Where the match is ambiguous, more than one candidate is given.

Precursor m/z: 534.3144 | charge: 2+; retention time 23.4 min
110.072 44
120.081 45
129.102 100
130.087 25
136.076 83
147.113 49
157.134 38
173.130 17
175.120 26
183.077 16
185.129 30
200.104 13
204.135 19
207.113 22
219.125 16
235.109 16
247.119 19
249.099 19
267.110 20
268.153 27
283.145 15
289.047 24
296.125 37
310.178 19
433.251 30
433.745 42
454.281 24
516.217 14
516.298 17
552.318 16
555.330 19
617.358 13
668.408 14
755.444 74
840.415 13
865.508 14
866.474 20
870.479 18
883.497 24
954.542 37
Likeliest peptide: IAQSLTHLGK
Posterior probability: 0.99
Competing matches: nothing close
Modifications: none
Formula: C47H82N14O14
Precursor mass error: +0.7 ppm
Matched intensity: 53%
Bond coverage: 8 of 9
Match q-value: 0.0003
From protein: 26S proteasome non-ATPase regulatory subunit 2 (Rpn1, Q9VW54)
Protein's organism: Drosophila melanogaster
Neutral mass: 1066.614 Da
Order not shown by the fragments: H7-L8
Marked peaks:
110.072	imm(H)
129.102	y_1-H2O
130.087	y_1-NH3
147.113	y_1
157.134	a_2
185.129	b_2
200.104	AQ internal
204.135	y_2
433.251	y_8-H2O++
433.745	y_8-NH3++
454.281	y_4
555.330	y_5
668.408	y_6
755.444	y_7
866.474	y_8-NH3
883.497	y_8
954.542	y_9

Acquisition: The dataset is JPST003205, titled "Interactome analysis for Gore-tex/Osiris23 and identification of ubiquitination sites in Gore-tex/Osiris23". The sample is from Drosophila melanogaster. Sample details: strain: Schneider 2 (S2) cells; material: cultured cells; medium: Sf-900II serum-free medium. The proteins were cleaved with trypsin.